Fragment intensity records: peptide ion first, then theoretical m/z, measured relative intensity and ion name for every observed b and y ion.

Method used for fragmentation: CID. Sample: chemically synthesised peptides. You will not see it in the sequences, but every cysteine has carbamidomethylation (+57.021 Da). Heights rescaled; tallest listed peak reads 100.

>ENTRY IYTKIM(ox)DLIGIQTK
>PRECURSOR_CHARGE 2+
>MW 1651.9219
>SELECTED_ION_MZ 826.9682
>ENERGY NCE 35
# Mass	Abund	Annotation
248.16	4.2	y2
277.15	4.6	b2
376.22	19.3	y3
378.20	8.0	b3
386.75	1.2	y7^2
441.23	2.0	b7^2
444.26	1.1	y8^2
489.30	12.9	y4
497.77	0.8	b8^2
506.30	7.3	b4
546.32	66.2	y5
554.31	2.6	b9^2
574.32	3.9	y10^2
619.38	24.9	b5
638.37	26.0	y11^2
639.36	3.5	b11^2
659.41	23.5	y6
688.89	100.0	y12^2
703.39	5.5	b12^2
753.92	9.4	b13^2
766.42	16.5	b6
770.43	29.0	y13^2
772.49	52.9	y7
881.44	32.2	b7
887.52	22.3	y8
994.53	14.0	b8
1034.56	44.9	y9
1107.61	40.3	b9
1147.64	60.8	y10
1164.63	17.0	b10
1275.73	6.6	y11
1277.72	31.7	b11
1376.78	11.4	y12
1405.78	7.8	b12
1506.82	3.6	b13

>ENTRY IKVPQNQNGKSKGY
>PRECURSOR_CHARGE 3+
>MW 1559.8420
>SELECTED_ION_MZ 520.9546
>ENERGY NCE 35
# Mass	Abund	Annotation
171.13	0.1	b3^2
182.08	4.4	y1
184.10	0.3	y3^2
239.10	1.0	y2
242.19	15.2	b2
320.18	0.6	y6^2
341.25	18.3	b3
367.20	0.8	y3
377.20	0.6	y7^2
441.23	0.9	y8^2
454.23	2.8	y4
490.27	1.0	b9^2
498.25	3.0	y9^2
554.32	1.4	b10^2
562.28	3.4	y10^2
566.37	2.5	b5
582.32	1.5	y5
597.83	3.0	b11^2
610.80	100.0	y11^2
639.35	1.8	y6
660.34	74.8	y12^2
680.41	0.7	b6
724.39	3.9	y13^2
753.39	1.4	y7
808.47	0.2	b7
881.45	0.2	y8
922.51	0.3	b8
979.53	0.1	b9
995.49	1.0	y9
1107.63	0.1	b10
1123.55	0.1	y10
1220.60	0.1	y11

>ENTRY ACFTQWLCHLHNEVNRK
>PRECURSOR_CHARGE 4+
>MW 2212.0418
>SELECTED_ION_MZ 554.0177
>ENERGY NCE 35
# Mass	Abund	Annotation
209.13	1.0	y3^2
232.08	100.0	b2
258.67	4.6	y4^2
299.49	0.8	y7^3
303.21	0.9	y2
323.19	1.2	y5^2
337.19	1.1	y8^3
379.14	15.9	b3
380.21	16.8	y6^2
382.88	4.7	y9^3
417.26	7.6	y3
436.22	9.6	y10^3
448.74	7.0	y7^2
473.91	25.8	y11^3
480.19	9.8	b4
485.55	2.7	b11^3
505.28	7.7	y8^2
516.33	16.2	y4
523.57	7.3	b12^3
573.81	33.1	y9^2
578.63	34.6	y13^3
599.60	3.7	b14^3
602.75	1.5	b9^2
608.25	8.2	b5
612.31	1.3	y14^3
637.62	2.9	b15^3
645.37	9.8	y5
653.83	66.6	y10^2
659.30	1.6	b10^2
661.33	8.8	y15^3
689.65	3.9	b16^3
710.37	51.4	y11^2
714.68	72.1	y16^3
727.83	7.6	b11^2
759.41	8.3	y6
794.33	11.4	b6
803.41	81.4	y12^2
849.37	8.0	b13^2
867.44	29.7	y13^2
896.47	4.1	y7
898.90	0.6	b14^2
907.41	2.0	b7
917.96	7.9	y14^2
1009.55	0.7	y8
1067.44	0.5	b8
1071.51	0.3	y16^2
1146.61	0.3	y9
1317.59	0.2	b10

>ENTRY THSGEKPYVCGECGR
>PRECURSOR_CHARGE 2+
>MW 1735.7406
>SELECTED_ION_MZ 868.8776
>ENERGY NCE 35
# Mass	Abund	Annotation
326.15	3.7	b3
383.17	0.9	b4
392.17	4.7	y3
419.17	0.2	y7^2
450.71	0.1	b8^2
500.25	0.1	b9^2
500.70	0.1	y8^2
512.21	14.8	b5
521.21	0.9	y4
549.23	0.5	y9^2
578.24	4.8	y5
580.26	0.2	b10^2
613.28	2.4	y10^2
640.30	14.5	b6
673.30	0.3	b12^2
706.31	2.1	y12^2
737.36	0.6	b7
738.27	13.4	y6
749.82	33.1	y13^2
753.31	0.1	b13^2
818.35	7.4	y14^2
837.33	8.9	y7
900.42	2.5	b8
999.49	7.0	b9
1000.40	6.2	y8
1097.45	100.0	y9
1159.52	1.9	b10
1216.54	0.4	b11
1225.55	18.2	y10
1345.58	4.2	b12
1354.59	2.0	y11
1411.61	10.9	y12
1498.64	11.8	y13
1505.61	0.4	b13
1562.64	0.6	b14

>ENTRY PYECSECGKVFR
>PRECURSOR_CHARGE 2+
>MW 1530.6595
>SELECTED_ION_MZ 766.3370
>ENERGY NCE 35
# Mass	Abund	Annotation
261.12	21.7	b2
322.19	32.9	y2
383.71	20.1	y6^2
390.17	31.7	b3
421.26	29.6	y3
448.23	2.3	y7^2
549.35	25.8	y4
550.20	24.2	b4
556.21	72.2	b9^2
571.76	19.7	y9^2
606.37	35.0	y5
636.28	77.7	y10^2
637.23	19.6	b5
679.28	22.7	b11^2
717.81	100.0	y11^2
895.45	20.6	y7
926.30	4.9	b7
982.48	56.3	y8
983.32	26.0	b8
1111.42	26.0	b9
1142.51	84.2	y9
1210.49	14.6	b10
1271.55	54.8	y10
1357.56	35.9	b11
1434.61	6.0	y11

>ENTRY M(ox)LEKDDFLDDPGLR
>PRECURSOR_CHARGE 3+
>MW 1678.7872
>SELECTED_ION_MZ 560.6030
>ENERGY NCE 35
# Mass	Abund	Annotation
173.12	0.1	y3^2
175.12	0.7	y1
221.64	6.0	y4^2
261.13	4.9	b2
279.16	2.8	y5^2
288.20	1.0	y2
317.15	0.2	b5^2
336.67	3.2	y6^2
345.22	5.1	y3
374.66	2.6	b6^2
390.17	3.7	b3
393.21	15.0	y7^2
442.28	100.0	y4
448.20	16.7	b7^2
466.75	1.9	y8^2
504.74	36.6	b8^2
518.26	1.1	b4
524.26	1.3	y9^2
557.30	0.1	y5
581.77	0.3	y10^2
619.77	67.3	b10^2
633.29	1.1	b5
645.82	1.5	y11^2
668.29	1.6	b11^2
672.33	96.5	y6
696.80	1.6	b12^2
710.34	13.1	y12^2
748.32	9.1	b6
753.35	1.8	b13^2
766.88	1.3	y13^2
785.42	14.0	y7
895.39	56.7	b7
932.48	0.8	y8
1008.47	4.9	b8
1047.51	0.1	y9
1123.50	1.4	b9
1162.54	0.1	y10
1238.52	2.5	b10

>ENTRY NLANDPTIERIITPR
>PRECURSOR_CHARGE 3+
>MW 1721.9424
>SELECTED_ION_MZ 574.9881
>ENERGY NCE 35
# Mass	Abund	Annotation
175.12	0.1	y1
228.13	6.3	b2
243.66	0.1	y4^2
272.17	0.1	y2
299.17	3.1	b3
300.20	0.3	y5^2
373.22	0.4	y3
378.25	0.5	y6^2
413.21	0.6	b4
442.77	1.3	y7^2
486.30	0.4	y4
499.31	1.3	y8^2
528.24	1.5	b5
598.36	8.7	y10^2
619.33	0.2	b11^2
625.29	0.1	b6
655.88	6.4	y11^2
675.87	0.2	b12^2
712.90	30.2	y12^2
726.34	0.3	b7
726.40	0.3	b13^2
748.41	100.0	y13^2
755.49	0.8	y6
804.96	0.6	y14^2
839.43	0.1	b8
968.47	0.1	b9
1124.57	0.1	b10

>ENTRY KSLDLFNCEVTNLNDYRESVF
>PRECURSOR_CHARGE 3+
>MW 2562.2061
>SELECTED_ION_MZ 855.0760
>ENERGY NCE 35
# Mass	Abund	Annotation
265.15	1.5	y2
279.17	0.3	b5^2
329.22	0.3	b3
352.19	0.2	y3
444.25	1.0	b4
458.21	0.2	y7^2
481.23	2.4	y4
515.24	0.3	y8^2
554.26	1.2	b9^2
557.33	2.0	b5
571.78	1.4	y9^2
603.79	5.3	b10^2
628.80	0.6	y10^2
637.33	5.5	y5
654.32	1.8	b11^2
679.32	3.4	y11^2
704.40	3.8	b6
711.34	6.5	b12^2
728.86	1.9	y12^2
767.88	36.5	b13^2
793.38	1.4	y13^2
800.39	21.3	y6
818.44	2.1	b7
824.90	5.7	b14^2
873.39	2.1	y14^2
882.42	7.4	b15^2
915.42	5.0	y7
930.42	1.9	y15^2
963.95	9.1	b16^2
978.47	1.6	b8
1003.95	2.0	y16^2
1029.46	14.5	y8
1042.00	27.1	b17^2
1060.49	1.5	y17^2
1106.52	16.9	b18^2
1107.51	6.0	b9
1118.00	0.8	y18^2
1142.55	32.6	y9
1150.04	59.1	b19^2
1174.55	2.0	y19^2
1199.57	100.0	b20^2
1206.58	4.7	b10
1218.06	2.4	y20^2
1256.59	1.3	y10
1307.63	1.6	b11
1357.64	1.5	y11
1421.67	1.0	b12
1456.71	0.2	y12
1534.76	0.3	b13
1585.75	0.1	y13
1648.80	0.1	b14
1745.78	0.1	y14
1763.83	0.1	b15

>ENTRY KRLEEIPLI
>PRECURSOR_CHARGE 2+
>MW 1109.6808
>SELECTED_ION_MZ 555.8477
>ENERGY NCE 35
# Mass	Abund	Annotation
245.19	3.5	y2
264.17	0.1	b4^2
285.20	0.6	b2
342.24	43.6	y3
385.23	2.1	b6^2
398.29	0.5	b3
433.76	36.8	b7^2
455.32	4.0	y4
490.30	99.0	b8^2
527.33	4.4	b4
584.37	0.2	y5
656.37	7.3	b5
713.41	0.2	y6
769.46	100.0	b6
826.49	0.4	y7
866.51	8.7	b7
979.59	4.4	b8
982.59	0.9	y8

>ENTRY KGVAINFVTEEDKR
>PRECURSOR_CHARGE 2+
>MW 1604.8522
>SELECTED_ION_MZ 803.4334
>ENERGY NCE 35
# Mass	Abund	Annotation
285.19	5.4	b3
303.21	67.3	y2
356.23	7.9	b4
415.25	0.9	b8^2
418.24	5.8	y3
438.72	0.8	y7^2
469.31	18.6	b5
512.26	1.1	y8^2
530.30	2.2	b10^2
547.28	8.3	y4
569.28	2.8	y9^2
583.36	5.4	b6
594.82	0.6	b11^2
625.82	2.2	y10^2
652.33	0.9	b12^2
661.34	7.7	y11^2
676.33	7.8	y5
710.88	4.8	y12^2
716.38	2.0	b13^2
730.42	11.8	b7
739.39	47.2	y13^2
777.37	36.7	y6
829.49	12.3	b8
876.44	27.1	y7
930.54	4.1	b9
1023.51	26.7	y8
1059.58	9.2	b10
1137.55	60.3	y9
1188.63	6.4	b11
1250.64	17.9	y10
1303.65	100.0	b12
1321.67	14.0	y11
1420.74	1.2	y12
1431.75	14.6	b13
1477.76	5.6	y13

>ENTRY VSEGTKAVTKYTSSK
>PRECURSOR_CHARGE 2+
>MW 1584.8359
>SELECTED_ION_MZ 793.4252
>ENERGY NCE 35
# Mass	Abund	Annotation
321.18	14.8	y3
422.22	18.0	y4
457.25	4.0	y8^2
474.22	2.3	b5
492.77	5.9	y9^2
501.28	2.7	b10^2
585.29	28.8	y5
602.31	9.9	b6
607.34	15.8	y11^2
633.34	5.7	b12^2
635.85	30.8	y12^2
673.35	29.0	b7
700.38	20.5	y13^2
713.38	18.6	y6
720.37	26.9	b14^2
772.42	30.0	b8
814.43	25.1	y7
873.47	8.2	b9
913.50	37.5	y8
984.54	100.0	y9
1001.56	33.9	b10
1112.63	19.1	y10
1164.63	18.0	b11
1213.68	9.5	y11
1265.67	23.3	b12
1270.70	3.8	y12
1399.74	6.7	y13
1439.74	2.1	b14

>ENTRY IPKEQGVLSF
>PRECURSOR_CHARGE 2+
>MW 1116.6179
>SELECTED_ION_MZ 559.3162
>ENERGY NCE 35
# Mass	Abund	Annotation
166.09	5.7	y1
211.14	2.6	b2
253.12	34.9	y2
298.67	0.2	b5^2
327.18	0.4	b6^2
339.24	3.0	b3
366.20	11.1	y3
376.72	1.3	b7^2
433.26	4.8	b8^2
454.25	6.9	y8^2
465.27	0.8	y4
468.28	25.7	b4
476.78	20.7	b9^2
502.77	100.0	y9^2
522.29	3.2	y5
596.34	9.7	b5
650.35	2.0	y6
653.36	2.4	b6
752.43	53.0	b7
779.39	2.5	y7
865.51	64.6	b8
907.49	16.4	y8
952.55	10.0	b9
1004.54	21.0	y9

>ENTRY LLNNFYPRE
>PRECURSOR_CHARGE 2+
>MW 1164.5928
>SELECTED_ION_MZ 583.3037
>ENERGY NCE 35
# Mass	Abund	Annotation
227.18	12.2	b2
304.16	7.3	y2
341.22	6.3	b3
356.18	0.5	y5^2
401.21	95.4	y3
413.20	1.1	y6^2
455.26	10.9	b4
470.22	24.1	y7^2
509.78	12.9	b8^2
526.76	6.0	y8^2
564.28	100.0	y4
602.33	24.1	b5
711.35	26.4	y5
765.39	18.3	b6
825.39	18.1	y6
862.45	2.5	b7
939.43	49.3	y7
1018.55	2.4	b8
1052.52	1.3	y8

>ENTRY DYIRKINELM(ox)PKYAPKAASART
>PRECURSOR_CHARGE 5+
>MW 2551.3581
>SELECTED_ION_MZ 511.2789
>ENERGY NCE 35
# Mass	Abund	Annotation
174.11	0.3	y3^2
226.13	21.0	b5^3
235.47	5.3	y7^3
253.14	3.0	y5^2
274.64	0.9	b4^2
276.17	3.7	y2
279.10	11.5	b2
288.66	5.3	y6^2
291.50	0.3	y9^3
338.69	2.4	b5^2
344.85	1.3	b8^3
347.20	16.7	y3
382.55	1.9	b9^3
388.56	2.8	y11^3
392.18	5.5	b3
395.23	16.8	b6^2
401.23	19.2	y8^2
420.91	8.7	y12^3
434.24	100.0	y4
436.75	8.3	y9^2
463.91	17.8	b11^3
469.92	18.5	y13^3
505.27	84.9	y5
516.78	7.8	b8^2
518.28	12.5	y10^2
548.28	24.1	b4
550.63	20.8	y15^3
560.96	22.0	b13^3
573.32	26.2	b9^2
576.31	88.7	y6
582.33	13.7	y11^2
584.64	71.1	b14^3
588.64	69.2	y16^3
630.86	28.1	y12^2
646.84	18.0	b10^2
676.38	32.4	b5
683.37	15.7	b17^3
695.36	3.5	b11^2
704.37	14.8	y13^2
704.40	14.8	y7
721.07	4.4	y19^3
758.76	1.5	y20^3
759.41	7.1	b12^2
759.74	7.1	b20^3
760.92	4.9	y14^2
789.46	6.3	b6
801.46	5.6	y8
811.77	2.4	b21^3
813.12	0.4	y21^3
825.44	0.3	y15^2
872.49	1.1	y9
876.46	31.9	b14^2
903.50	0.9	b7
989.03	0.3	b16^2
1032.55	0.8	b8
1035.56	0.7	y10
1137.64	0.2	y20^2
1145.63	1.3	b9
1292.67	0.4	b10